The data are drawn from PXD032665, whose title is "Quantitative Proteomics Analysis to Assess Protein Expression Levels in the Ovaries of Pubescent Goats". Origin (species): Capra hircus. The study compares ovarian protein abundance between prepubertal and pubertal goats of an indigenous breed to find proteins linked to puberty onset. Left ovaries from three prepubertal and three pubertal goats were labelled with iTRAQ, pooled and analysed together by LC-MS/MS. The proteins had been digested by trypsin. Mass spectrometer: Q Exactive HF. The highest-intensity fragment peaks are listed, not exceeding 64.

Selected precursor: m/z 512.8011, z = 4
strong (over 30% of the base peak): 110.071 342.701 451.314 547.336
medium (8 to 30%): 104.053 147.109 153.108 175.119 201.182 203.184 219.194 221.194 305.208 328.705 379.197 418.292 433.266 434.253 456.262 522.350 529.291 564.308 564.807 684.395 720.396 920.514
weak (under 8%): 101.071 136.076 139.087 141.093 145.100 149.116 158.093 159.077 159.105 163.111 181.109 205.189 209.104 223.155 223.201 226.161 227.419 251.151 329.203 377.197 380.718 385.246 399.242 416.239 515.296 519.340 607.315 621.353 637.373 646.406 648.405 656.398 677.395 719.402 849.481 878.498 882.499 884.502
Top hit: [iTRAQ8plex]-QMLTAAHALAVDAK[iTRAQ8plex]
Assignment confidence: 99%
Runners-up: nothing close
Formula: C76[13C]14H154N24[15N]2O25S; Calculated monoisotopic mass: 2047.1710 Da; Precursor mass error: +2.1 ppm; Explained intensity: 44%; Cleavages seen: 11 of 13; Precursor neutral mass: 2047.175 Da; Order not shown by the fragments: T4-A5, A10-V11
Peak labels:
101.071 → imm(Q)
104.053 → imm(M)
110.071 → imm(H)
181.109 → int. AH-CO
209.104 → int. AH
226.161 → y1 2+
305.208 → whole tag
433.266 → b1
451.314 → y1
522.350 → y2
529.291 → b7 2+
564.308 → b2
564.807 → b8 2+
621.353 → b9 2+
637.373 → y3
677.395 → b3
849.481 → b5
920.514 → b6